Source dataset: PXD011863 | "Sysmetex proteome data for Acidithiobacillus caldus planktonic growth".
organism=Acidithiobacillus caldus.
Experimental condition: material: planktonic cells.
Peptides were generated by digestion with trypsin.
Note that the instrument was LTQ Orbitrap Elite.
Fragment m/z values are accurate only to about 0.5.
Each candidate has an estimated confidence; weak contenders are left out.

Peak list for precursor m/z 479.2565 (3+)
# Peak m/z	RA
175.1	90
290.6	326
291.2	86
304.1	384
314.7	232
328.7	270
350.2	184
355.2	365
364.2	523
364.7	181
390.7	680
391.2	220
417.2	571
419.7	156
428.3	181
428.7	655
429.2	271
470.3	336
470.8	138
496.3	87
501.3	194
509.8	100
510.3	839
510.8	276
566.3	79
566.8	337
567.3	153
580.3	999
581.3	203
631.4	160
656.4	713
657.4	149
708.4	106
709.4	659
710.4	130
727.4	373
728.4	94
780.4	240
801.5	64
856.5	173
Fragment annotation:
* 175.1 = y1 +R
* 304.1 = y2 +E
* 417.2 = y3 +L
* 580.3 = y4 +Y
* 709.4 = y5 +Q[Deamidated]
* 780.4 = y6 +A
* 390.7 = y6++
* 470.3 = b4
* 656.4 = b6 +SV
* 328.7 = b6++
* 727.4 = b7 +A
* 364.2 = b7++
* 856.5 = b8 +Q[Deamidated]
* 428.7 = b8++
* 510.3 = b9++ +Y
* 566.8 = b10++ +L
* 631.4 = b11++ +E
* 419.7 = b8-H2O++
* 501.3 = b9-H2O++
* 355.2 = y5++ or b7-H2O++
* 581.3 = y4 13C
* 657.4 = b6 13C
* 710.4 = y5 13C
* 728.4 = b7 13C
Best candidate: LRAESVAQ[Deamidated]YLER
Confidence: secure
Modified residues: deamidation on Q8
Elemental formula: C62H102N18O21
Calculated monoisotopic mass: 1434.7467 Da
Matched intensity: 78%
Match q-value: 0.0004
Precursor neutral mass: 1434.748 Da